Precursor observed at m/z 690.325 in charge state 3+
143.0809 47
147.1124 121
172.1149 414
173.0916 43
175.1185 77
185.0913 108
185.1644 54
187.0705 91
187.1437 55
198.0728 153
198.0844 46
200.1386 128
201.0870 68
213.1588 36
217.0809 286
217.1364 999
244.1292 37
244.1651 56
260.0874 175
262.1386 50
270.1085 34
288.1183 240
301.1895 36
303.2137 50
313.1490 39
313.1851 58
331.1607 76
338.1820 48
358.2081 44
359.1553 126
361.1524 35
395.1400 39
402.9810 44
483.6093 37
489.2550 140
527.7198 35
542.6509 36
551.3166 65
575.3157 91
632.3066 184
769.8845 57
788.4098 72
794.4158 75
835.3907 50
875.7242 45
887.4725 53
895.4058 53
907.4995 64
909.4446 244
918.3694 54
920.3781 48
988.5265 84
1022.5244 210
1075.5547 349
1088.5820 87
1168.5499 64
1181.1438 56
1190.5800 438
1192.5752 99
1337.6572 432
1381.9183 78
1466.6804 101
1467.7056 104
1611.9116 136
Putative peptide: MITDAAEFDSTVRPC(cam)IDK
How sure: firm, 99%
Competing matches: none
Modified residues: carbamidomethylation on C15
Molecular formula: C87H141N23O31S2
Share of listed intensity explained: 45%
Backbone bonds with an ion: 10 of 17
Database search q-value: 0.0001
Measured neutral mass: 2067.953 Da
Peak assignments:
143.0809 47 unassigned
147.1124 121 y1
172.1149 414 unassigned
173.0916 43 unassigned
175.1185 77 unassigned
185.0913 108 unassigned
185.1644 54 unassigned
187.0705 91 unassigned
187.1437 55 unassigned
198.0728 153 unassigned
198.0844 46 unassigned
200.1386 128 unassigned
201.0870 68 unassigned
213.1588 36 unassigned
217.0809 286 unassigned
217.1364 999 a2
244.1292 37 y2-H2O
244.1651 56 unassigned
260.0874 175 unassigned
262.1386 50 y2
270.1085 34 internal TDA-H2O
288.1183 240 internal TDA
301.1895 36 unassigned
303.2137 50 unassigned
313.1490 39 unassigned
313.1851 58 unassigned
331.1607 76 unassigned
338.1820 48 unassigned
358.2081 44 unassigned
359.1553 126 internal TDAA
361.1524 35 unassigned
395.1400 39 unassigned
402.9810 44 unassigned
483.6093 37 unassigned
489.2550 140 unassigned
527.7198 35 unassigned
542.6509 36 unassigned
551.3166 65 unassigned
575.3157 91 unassigned
632.3066 184 y5
769.8845 57 unassigned
788.4098 72 y6
794.4158 75 unassigned
835.3907 50 unassigned
875.7242 45 unassigned
887.4725 53 y7
895.4058 53 b16-H2O²⁺
907.4995 64 unassigned
909.4446 244 unassigned
918.3694 54 unassigned
920.3781 48 unassigned
988.5265 84 y8
1022.5244 210 unassigned
1075.5547 349 y9
1088.5820 87 unassigned
1168.5499 64 unassigned
1181.1438 56 unassigned
1190.5800 438 y10
1192.5752 99 unassigned
1337.6572 432 y11
1381.9183 78 unassigned
1466.6804 101 y12
1467.7056 104 unassigned
1611.9116 136 unassigned

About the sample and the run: organism=Schistosoma mansoni. Recorded for this sample: material: esophageal fragment of adult worm; time: adult, 45 days after mouse infection. The sample was digested using trypsin. The instrument used was Q Exactive HF.